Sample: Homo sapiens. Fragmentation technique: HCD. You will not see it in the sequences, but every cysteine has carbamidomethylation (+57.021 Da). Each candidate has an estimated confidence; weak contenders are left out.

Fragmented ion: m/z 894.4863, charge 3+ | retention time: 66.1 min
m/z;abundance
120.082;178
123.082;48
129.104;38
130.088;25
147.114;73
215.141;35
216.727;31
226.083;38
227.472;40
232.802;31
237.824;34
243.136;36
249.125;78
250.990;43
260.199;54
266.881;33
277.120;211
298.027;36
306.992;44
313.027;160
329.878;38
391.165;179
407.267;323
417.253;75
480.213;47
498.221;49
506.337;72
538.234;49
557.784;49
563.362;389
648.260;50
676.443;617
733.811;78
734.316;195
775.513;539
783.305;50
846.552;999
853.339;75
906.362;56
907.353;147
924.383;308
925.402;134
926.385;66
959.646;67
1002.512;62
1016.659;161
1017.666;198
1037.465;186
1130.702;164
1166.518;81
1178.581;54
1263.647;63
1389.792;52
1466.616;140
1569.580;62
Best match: [Carbamyl]-VKYQNYKEAVVGENGLAVIGVFLK (good)
Elemental formula: C124H197N31O35 | Monoisotopic mass: 2680.4588 Da | Precursor mass error: -8.1 ppm | Intensity explained: 56% | Cleavages seen: 11 of 23 | Species: Homo sapiens | Measured neutral mass: 2680.437 Da | Residues the ladder does not order: V1-E13
Peak assignments:
m/z 846.552: y8
m/z 676.443: y6
m/z 775.513: y7
m/z 563.362: y5
m/z 407.267: y3
m/z 1017.666: y10 iso1
m/z 120.082: imm F
m/z 1130.702: y11
m/z 1016.659: y10
m/z 417.253: internal IGVF
m/z 147.114: y1
m/z 506.337: y4
m/z 959.646: y9
m/z 260.199: y2
m/z 129.104: y1-H2O
m/z 130.088: y1-NH3